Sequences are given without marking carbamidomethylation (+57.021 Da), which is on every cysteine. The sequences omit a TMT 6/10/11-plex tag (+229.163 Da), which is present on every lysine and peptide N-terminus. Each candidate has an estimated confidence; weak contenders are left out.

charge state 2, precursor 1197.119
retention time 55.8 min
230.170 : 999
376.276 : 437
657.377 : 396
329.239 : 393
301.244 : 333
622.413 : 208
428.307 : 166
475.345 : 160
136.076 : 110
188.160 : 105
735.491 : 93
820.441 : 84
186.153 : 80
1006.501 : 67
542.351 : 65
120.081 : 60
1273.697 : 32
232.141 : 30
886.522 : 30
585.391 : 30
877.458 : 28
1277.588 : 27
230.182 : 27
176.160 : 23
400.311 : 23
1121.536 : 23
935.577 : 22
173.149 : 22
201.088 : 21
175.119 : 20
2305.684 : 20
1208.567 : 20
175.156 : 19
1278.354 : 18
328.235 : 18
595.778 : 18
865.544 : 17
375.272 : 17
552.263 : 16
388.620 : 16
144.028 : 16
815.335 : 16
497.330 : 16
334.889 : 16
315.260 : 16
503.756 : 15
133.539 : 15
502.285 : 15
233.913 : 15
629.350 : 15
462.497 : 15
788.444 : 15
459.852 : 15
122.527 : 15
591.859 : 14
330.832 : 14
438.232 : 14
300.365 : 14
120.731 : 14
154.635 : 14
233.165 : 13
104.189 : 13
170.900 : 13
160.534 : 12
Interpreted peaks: 120.081 is imm(F), 136.076 is imm(Y), 201.088 is int AE, 230.170 is whole tag, 301.244 is a1, 329.239 is b1, 376.276 is y1, 400.311 is a2, 428.307 is b2, 475.345 is y2, 542.351 is b3, 622.413 is y3, 657.377 is b4, 735.491 is y4, 820.441 is b5, 877.458 is b6, 935.577 is y6, 1006.501 is b7, 1121.536 is b8, 1208.567 is b9, 1277.588 is b10-H2O
Sequence: VVNDYGEDSSYAELFVK (0.99)
PTMs: only the fixed ones
Molecular formula: C103[13C]8H167N21[15N]2O35
Theoretical neutral mass: 2392.2204 Da
Bonds covered: 14 of 16
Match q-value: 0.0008
Protein match: Titin (Ttn, A2ASS6)
Location: 33432-33448
Species: Mus musculus
Order not shown by the fragments: S10-Y11, A12-E13

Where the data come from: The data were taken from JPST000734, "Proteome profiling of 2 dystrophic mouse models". Sample from Mus musculus. The peptides come from proteins digested with trypsin. MS instrument: Q Exactive | fragmentation: HCD.